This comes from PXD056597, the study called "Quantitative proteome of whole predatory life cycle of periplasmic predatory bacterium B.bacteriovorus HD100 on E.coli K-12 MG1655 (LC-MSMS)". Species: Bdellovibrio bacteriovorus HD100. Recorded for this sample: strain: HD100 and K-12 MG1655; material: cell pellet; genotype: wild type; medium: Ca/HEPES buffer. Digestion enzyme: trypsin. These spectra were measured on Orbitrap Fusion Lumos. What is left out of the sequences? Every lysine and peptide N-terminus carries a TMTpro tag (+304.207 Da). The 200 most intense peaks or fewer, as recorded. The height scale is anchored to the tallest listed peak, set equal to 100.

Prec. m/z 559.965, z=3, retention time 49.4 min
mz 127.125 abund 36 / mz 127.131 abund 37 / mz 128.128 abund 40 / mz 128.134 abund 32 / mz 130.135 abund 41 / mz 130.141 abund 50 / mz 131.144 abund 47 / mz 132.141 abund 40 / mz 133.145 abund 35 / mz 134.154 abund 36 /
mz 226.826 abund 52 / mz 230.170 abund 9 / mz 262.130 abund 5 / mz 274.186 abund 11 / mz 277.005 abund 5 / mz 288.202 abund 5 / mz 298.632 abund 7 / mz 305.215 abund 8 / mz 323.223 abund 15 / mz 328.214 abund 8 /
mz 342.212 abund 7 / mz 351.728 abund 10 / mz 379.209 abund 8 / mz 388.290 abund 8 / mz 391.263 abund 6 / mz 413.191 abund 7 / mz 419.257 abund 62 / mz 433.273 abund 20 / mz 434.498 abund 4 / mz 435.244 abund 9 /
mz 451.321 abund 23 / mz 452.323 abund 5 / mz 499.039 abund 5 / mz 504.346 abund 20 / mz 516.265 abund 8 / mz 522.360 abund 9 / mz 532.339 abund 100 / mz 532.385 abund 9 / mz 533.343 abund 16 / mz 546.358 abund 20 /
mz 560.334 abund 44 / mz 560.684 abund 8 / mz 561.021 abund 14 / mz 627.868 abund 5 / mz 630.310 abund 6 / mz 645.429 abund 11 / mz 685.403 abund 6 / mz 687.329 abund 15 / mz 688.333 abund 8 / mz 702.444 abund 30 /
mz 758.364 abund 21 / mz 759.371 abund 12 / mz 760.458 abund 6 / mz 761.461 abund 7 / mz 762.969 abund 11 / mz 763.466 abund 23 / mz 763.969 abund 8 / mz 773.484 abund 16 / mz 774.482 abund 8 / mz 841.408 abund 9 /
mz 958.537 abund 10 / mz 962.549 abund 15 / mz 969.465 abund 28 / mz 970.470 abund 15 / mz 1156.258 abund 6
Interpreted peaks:
379.209	y3
516.265	y4
630.310	y5
687.329	y6
758.364	y7
419.257	b1
532.339	b2
645.429	b3
702.444	b4
773.484	b5
841.408	y8-CH4SO
969.465	y10-CH4SO
391.263	a1
504.346	a2
305.215	intact tag
127.125	reporter
127.131	reporter
128.128	reporter
128.134	reporter
130.135	reporter
130.141	reporter
131.144	reporter
132.141	reporter
133.145	reporter
134.154	reporter
533.343	b2 M+1
688.333	y6 M+1
759.371	y7 M+1
774.482	b5 M+1
970.470	y10-CH4SO M+1
Peptide: NIIGAM[Oxidation]AGNHGFR
Match confidence: 99%
Elemental formula: C66[13C]7H117N21[15N]2O20S
Matched intensity: 66%
Bonds covered: 10 of 12
Source protein: RNA-binding protein (Bd2626, Q6MJZ0)
Protein positions: 72-84
Order taken from the database: G11-R13